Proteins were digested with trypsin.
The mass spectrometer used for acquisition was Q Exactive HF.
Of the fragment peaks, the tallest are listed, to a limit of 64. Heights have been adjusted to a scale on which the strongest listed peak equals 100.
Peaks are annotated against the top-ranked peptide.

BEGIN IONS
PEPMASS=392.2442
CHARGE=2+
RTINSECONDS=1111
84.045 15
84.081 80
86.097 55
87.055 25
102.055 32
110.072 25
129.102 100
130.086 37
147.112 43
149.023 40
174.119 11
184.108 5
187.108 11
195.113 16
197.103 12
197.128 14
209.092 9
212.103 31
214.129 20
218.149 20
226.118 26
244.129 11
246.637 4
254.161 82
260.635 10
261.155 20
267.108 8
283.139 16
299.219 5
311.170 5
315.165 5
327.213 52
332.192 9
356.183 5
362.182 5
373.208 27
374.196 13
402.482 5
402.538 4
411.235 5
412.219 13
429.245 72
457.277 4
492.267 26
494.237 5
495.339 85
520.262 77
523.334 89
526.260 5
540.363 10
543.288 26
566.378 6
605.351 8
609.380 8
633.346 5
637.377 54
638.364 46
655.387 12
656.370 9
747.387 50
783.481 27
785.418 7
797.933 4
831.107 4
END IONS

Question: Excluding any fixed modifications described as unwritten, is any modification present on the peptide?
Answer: Nope.

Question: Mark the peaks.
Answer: y1-H2O at 129.10; b5 at 523.33; a5 at 495.34; immonium K-NH3 at 84.08; immonium L/I at 86.10; b6 at 637.38; b3 at 327.21; y1 at 147.11; y1-NH3 at 130.09; p at 783.48; immonium N at 87.06; b2 at 214.13; y2 at 261.16; b2-NH3 at 197.10; y2-NH3 at 244.13; a6 at 609.38; a3 at 299.22; internal PVN at 311.17; y4 at 457.28

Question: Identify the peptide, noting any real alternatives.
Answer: GRIPVNK - 95%
Likely also present: RPHEINPNAK/3 at m/z 392.55, with y2 at 218.15; b2 at 254.16; y3 at 332.19; y4 at 429.25; b4 at 520.26; y5 at 543.29; b5 at 633.35; y6 at 656.37; b6 at 747.39; y7 at 785.42